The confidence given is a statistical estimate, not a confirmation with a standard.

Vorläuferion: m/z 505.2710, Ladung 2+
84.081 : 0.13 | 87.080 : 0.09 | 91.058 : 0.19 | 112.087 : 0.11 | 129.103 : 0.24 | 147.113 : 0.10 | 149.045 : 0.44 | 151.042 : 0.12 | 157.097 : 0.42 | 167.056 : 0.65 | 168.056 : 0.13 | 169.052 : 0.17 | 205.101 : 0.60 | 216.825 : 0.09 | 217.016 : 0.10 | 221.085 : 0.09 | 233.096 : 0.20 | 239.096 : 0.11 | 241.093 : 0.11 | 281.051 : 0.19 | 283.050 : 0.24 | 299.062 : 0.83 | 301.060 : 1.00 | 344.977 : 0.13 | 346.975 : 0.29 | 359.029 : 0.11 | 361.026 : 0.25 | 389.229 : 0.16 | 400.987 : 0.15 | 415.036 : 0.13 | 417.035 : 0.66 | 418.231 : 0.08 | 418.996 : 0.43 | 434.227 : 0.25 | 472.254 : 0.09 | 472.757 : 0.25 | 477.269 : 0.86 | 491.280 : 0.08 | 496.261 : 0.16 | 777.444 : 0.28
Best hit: TMSAKEKSK (very likely)
Theoretical neutral mass: 1008.5274 Da
Mass error: +0.1 ppm
Cleavages seen: 3 of 8
Source protein: High mobility group protein B2 (Hmgb2, P30681)
Location: 51-59
Organism: Mus musculus
Neutral mass: 1008.527 Da
Residues the ladder does not order: T1-M2, S3-K5, E6-S8
Fragment annotation: a2+ at 205.101 | y7+ at 777.444 | y1-H2O+ at 129.103 | b2+ at 233.096 | precursor-H2O++ at 496.261 | y7++ at 389.229 | immonium K-NH3 at 84.081 | y1+ at 147.113 | y4+ at 491.280

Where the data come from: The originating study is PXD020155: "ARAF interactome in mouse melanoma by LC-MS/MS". Organism: Mus musculus. Sample conditions: strain: NRAS-mutated mouse melanoma cells; material: cultured melanoma cells; medium: HAM F-12 with 10% fetal bovine serum; extract: anti-ARAF immunoprecipitation, on-bead tryptic digest. Enzyme used for proteolysis: trypsin. Instrument: Q Exactive HF-X; fragmentation: HCD.